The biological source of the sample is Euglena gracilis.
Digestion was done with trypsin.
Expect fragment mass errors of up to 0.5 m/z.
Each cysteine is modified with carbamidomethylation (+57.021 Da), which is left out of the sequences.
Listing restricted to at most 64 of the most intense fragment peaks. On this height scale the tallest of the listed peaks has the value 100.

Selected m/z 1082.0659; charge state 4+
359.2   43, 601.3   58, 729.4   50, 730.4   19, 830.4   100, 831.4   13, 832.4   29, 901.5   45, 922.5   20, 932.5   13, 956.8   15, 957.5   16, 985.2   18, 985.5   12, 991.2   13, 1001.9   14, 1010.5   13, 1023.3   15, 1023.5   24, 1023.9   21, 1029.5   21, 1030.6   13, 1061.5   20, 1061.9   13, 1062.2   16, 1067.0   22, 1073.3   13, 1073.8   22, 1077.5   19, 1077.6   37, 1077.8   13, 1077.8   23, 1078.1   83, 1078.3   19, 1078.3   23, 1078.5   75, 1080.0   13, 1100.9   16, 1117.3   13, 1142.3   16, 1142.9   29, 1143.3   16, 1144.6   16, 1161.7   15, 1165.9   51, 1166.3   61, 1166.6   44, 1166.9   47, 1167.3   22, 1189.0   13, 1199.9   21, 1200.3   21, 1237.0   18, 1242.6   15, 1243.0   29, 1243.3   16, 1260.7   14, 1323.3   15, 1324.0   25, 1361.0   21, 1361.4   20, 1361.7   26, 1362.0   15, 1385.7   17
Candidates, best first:
1. AM[+15.9949]KQVAGKLKLELAQFAELEAFSQFASDLDQATQNQLAR, probable, 90%
Formula: C190H306N52O61S | Theoretical neutral mass: 4324.2162 Da | Share of listed intensity explained: 36% | Neutral mass: 4324.234 Da
Peak assignments: 830.4: y7 or b8 | 601.3: y5 | 1165.9: y31³⁺ or b32³⁺ | 729.4: y6 | 901.5: y8 | 359.2: y3 | 1077.6: prec-H2O⁴⁺ | 1029.5: y9 | 1361.0: b37³⁺ | 1023.9: b28³⁺ | 1199.9: b33³⁺ | 1061.5: b29³⁺ | 922.5: b17²⁺ | 730.4: y6 isotope | 1144.6: y10 | 1260.7: b23²⁺ | 1030.6: y9 isotope | 985.5: b27³⁺